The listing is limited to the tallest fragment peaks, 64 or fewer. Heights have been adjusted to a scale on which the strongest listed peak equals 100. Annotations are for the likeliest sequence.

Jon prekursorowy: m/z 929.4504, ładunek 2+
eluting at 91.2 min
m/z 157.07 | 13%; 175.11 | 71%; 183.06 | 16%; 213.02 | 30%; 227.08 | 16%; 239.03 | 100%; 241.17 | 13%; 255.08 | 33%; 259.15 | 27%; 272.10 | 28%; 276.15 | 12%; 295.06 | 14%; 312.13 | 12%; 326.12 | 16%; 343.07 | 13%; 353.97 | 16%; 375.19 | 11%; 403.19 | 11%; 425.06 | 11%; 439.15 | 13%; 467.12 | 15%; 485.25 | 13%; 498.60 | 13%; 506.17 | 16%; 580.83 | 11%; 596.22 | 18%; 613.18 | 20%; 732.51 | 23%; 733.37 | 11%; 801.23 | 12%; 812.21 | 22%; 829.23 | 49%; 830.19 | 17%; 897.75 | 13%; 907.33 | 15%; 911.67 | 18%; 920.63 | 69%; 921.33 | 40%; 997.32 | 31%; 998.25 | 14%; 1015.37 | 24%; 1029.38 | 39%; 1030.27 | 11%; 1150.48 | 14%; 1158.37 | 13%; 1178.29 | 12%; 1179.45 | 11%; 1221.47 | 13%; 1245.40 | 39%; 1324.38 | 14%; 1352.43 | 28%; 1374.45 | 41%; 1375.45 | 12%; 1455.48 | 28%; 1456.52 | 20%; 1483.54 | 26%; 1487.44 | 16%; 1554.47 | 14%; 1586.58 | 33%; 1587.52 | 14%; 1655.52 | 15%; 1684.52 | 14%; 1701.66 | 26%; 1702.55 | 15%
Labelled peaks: 175.11 = y1, 276.15 = y2, 375.19 = y3, 506.17 = y4, 1029.38 = y9, 1158.37 = y10, 1245.40 = y11, 1374.45 = y12, 1487.44 = y13, 1586.58 = y14, 1701.66 = y15, 272.10 = b2, 613.18 = b5, 829.23 = b7, 1015.37 = b9, 1352.43 = b12, 1483.54 = b13, 157.07 = y1-H2O, 255.08 = b2-NH3, 353.97 = b3-NH3, 467.12 = b4-NH3, 596.22 = b5-NH3, 812.21 = b7-NH3, 997.32 = b9-H2O, 343.07 = a3, 801.23 = a7, 1150.48 = a10, 1221.47 = a11, 1455.48 = a13, 920.63 = p-H2O++, 921.33 = p-NH3++, 830.19 = b7 iso1, 998.25 = b9-H2O iso1, 1030.27 = y9 iso1, 1375.45 = y12 iso1, 1587.52 = y14 iso1, 1702.55 = y15 iso1
First choice: RDVIESEVSYACMVTR
Match confidence: confident
Elemental formula: C77H128N22O27S2
Monoisotopic mass: 1856.8761 Da
Intensity explained: 65%
Cleavages seen: 12 of 15
From protein: Putative major head protein (ORF122, F1D1E5)
Order taken from the database: V8-S9, Y10-C12

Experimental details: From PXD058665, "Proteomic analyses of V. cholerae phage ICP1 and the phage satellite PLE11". Species in the dataset: Vibrio cholerae O1 biovar El Tor str. N16961 and Vibrio phage ICP1_2006_E. Sample details: strain: ICP1_2006_Dha_E deltaCRISPR deltacas2-3; material: purified ICP1 virions; genotype: PLE-negative host; treatment: infection with ICP1_2006_Dha_E deltaCRISPR deltacas2-3 at MOI 2.5. Peptides were produced with trypsin as the protease. The measurements used Orbitrap Fusion Lumos as the mass spectrometer and HCD for fragmentation. Fragment masses are of low resolution, good to about 0.5 m/z.